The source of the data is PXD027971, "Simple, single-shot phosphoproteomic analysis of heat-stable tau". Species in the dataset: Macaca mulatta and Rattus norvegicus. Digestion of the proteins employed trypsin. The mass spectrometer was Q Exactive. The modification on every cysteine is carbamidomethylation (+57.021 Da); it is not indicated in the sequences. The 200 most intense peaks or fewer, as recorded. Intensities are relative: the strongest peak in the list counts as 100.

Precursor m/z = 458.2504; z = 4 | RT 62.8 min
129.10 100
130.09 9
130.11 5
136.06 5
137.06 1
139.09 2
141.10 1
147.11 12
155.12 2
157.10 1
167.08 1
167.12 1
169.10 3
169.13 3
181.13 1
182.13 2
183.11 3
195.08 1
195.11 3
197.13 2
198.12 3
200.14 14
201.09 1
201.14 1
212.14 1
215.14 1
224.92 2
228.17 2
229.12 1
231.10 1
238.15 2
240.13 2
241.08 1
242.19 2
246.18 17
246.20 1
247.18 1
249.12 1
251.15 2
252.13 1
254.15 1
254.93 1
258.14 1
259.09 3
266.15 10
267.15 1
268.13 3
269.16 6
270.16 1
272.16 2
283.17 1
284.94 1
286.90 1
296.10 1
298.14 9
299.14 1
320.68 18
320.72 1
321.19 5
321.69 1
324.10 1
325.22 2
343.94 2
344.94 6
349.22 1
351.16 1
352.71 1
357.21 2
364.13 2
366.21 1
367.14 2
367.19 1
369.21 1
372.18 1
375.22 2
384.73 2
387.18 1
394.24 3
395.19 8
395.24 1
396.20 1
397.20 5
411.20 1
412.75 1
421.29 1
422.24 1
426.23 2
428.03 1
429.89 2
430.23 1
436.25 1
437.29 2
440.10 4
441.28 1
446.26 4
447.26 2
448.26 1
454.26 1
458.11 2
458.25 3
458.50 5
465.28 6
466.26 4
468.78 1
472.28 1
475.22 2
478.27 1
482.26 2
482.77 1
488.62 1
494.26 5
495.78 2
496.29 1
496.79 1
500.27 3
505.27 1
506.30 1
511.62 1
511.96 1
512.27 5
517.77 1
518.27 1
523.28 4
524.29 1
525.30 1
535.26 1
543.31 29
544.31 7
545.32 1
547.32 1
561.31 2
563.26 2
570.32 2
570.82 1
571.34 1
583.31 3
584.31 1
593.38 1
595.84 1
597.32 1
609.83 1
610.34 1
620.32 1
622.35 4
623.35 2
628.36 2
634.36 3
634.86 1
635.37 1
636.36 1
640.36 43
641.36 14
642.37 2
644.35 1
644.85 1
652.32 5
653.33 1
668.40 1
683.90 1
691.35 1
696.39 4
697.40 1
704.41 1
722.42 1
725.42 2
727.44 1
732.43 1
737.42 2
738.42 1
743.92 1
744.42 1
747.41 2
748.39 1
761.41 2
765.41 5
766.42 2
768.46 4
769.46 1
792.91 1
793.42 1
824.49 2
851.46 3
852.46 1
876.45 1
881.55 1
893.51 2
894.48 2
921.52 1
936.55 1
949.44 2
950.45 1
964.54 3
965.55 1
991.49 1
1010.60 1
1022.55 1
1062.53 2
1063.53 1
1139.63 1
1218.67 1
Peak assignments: y1 +K 147.11 | y2 +V 246.18 | y3 +E 375.22 | y4 +A 446.26 | y5 +P 543.31 | y5^2 272.16 | y6 +P 640.36 | y6^2 320.68 | y7 +K 768.46 | y7^2 384.73 | y8 +I 881.55 | y8^2 441.28 | y10 +EE 1139.63 | y10^2 570.32 | y11^2 +K 634.36 | y12^2 +V 683.90 | y13^2 +P 732.43 | y13^3 488.62 | b2 +AK 200.14 | b3 +S[Phospho] 367.14 | b5 +PV 563.26 | b6 +K 691.35 | b8 +EE 949.44 | b8^2 475.22 | b9 +I 1062.53 | b11^3 +KP 429.89 | b14^2 +PAE 792.91 | y1-18 129.10 | y1-17 130.09 | y2-18 228.17 | y3-18 357.21 | y5-18 525.30 | y6-18 622.35 | y10-18^2 561.31 | b2-18 182.13 | b2-17 183.11 | b3-98 269.16 | b4-98 366.21 | b5-98 465.28 | b6-98 593.38 | b7-98 722.42 | b8-98 851.46 | b8-98^2 426.23 | b9-98 964.54 | b9-98^2 482.77 | b14-98^2 743.92 | a5 535.26 | p^4 458.25 | PA-28 internal 141.10 | PP-28 internal 167.12 | PA internal 169.10 | PV-28 internal 169.13 | PP internal 195.11 | PV internal 197.13 | AE internal 201.09 | EV internal 229.12 | EE-28 internal 231.10 | KE-18 internal 240.13 | EE-18 internal 241.08 | IK internal 242.19 | KE internal 258.14 | EE internal 259.09 | PPA internal 266.15 | KS[Phospho] internal 296.10 | PAE internal 298.14 | PVK internal 325.22 | S[Phospho]PV internal 364.13 | EEI internal 372.18 | KEE internal 387.18 | KPPA internal 394.24 | PPAE internal 395.19 | PAEV internal 397.20 | PVKE internal 454.26 | PPAEV internal 494.26 | KEEI internal 500.27 | PVKEE internal 583.31 | PVKEEI internal 696.39 | y1-18 13C 130.11 | b2 13C 201.14 | y2 13C 247.18 | PPA internal 13C 267.15 | b3-98 13C 270.16 | PAE internal 13C 299.14 | y6^2 13C 321.19 | y6^2 13C2 321.69 | PPAE internal 13C 396.20 | b11^3 13C 430.23 | y4 13C 447.26 | y4 13C2 448.26 | p^4 13C 458.50 | y5 13C 544.31 | y5 13C2 545.32 | y10^2 13C 570.82 | PVKEE internal 13C 584.31 | y6-18 13C 623.35 | y11^2 13C 634.86 | y6 13C 641.36 | y6 13C2 642.37 | PVKEEI internal 13C 697.40 | b14-98^2 13C 744.42 | y7 13C 769.46 | b8-98 13C 852.46 | b8 13C 950.45 | b9-98 13C 965.55 | b9 13C 1063.53
Possible sequences: {"AKS[Phospho]PVKEEIKPPAEVK": 0.99}
Matched intensity: 79% | Bonds covered: 13 of 15 | Protein's organism: Rattus norvegicus | Precursor neutral mass: 1828.972 Da | Order not fixed by the main ion series: A1-K2